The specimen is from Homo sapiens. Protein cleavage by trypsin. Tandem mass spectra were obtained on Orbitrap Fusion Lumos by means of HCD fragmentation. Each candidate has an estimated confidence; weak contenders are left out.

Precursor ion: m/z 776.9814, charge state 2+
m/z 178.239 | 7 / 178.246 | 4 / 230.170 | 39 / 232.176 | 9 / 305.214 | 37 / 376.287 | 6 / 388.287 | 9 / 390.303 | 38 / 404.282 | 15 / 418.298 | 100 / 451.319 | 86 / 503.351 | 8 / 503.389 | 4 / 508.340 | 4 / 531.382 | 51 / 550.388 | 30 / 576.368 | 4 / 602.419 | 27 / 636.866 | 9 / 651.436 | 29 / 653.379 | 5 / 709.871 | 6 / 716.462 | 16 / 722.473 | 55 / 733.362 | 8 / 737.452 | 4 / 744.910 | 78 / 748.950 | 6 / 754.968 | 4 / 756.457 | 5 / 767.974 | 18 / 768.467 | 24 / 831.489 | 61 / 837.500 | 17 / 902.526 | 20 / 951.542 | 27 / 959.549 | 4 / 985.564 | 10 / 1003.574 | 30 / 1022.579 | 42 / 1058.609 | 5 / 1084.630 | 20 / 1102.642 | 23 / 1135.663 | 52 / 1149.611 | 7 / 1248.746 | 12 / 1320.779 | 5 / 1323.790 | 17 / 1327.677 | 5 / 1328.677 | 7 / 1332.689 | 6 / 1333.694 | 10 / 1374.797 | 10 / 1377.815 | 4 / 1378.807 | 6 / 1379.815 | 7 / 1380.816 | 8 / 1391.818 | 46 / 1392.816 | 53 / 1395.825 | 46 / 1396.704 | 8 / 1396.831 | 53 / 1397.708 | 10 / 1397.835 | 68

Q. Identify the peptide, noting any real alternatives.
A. (tmtpro)-IIANDATVK(tmtpro), probability 99%

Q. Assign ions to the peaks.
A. 305.214: intact tag, 390.303: a1, 418.298: b1, 451.319: y1, 503.389: a2, 531.382: b2, 550.388: y2, 602.419: b3, 651.436: y3, 716.462: b4, 722.473: y4, 767.974: precursor-H2O(2+), 768.467: precursor-NH3(2+), 831.489: b5, 837.500: y5, 902.526: b6, 951.542: y6, 985.564: b7-H2O, 1003.574: b7, 1022.579: y7, 1084.630: b8-H2O, 1102.642: b8, 1135.663: y8

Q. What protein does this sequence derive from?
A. Methylcrotonoyl-CoA carboxylase beta chain, mitochondrial (MCCC2, Q9HCC0), residues 133 to 141.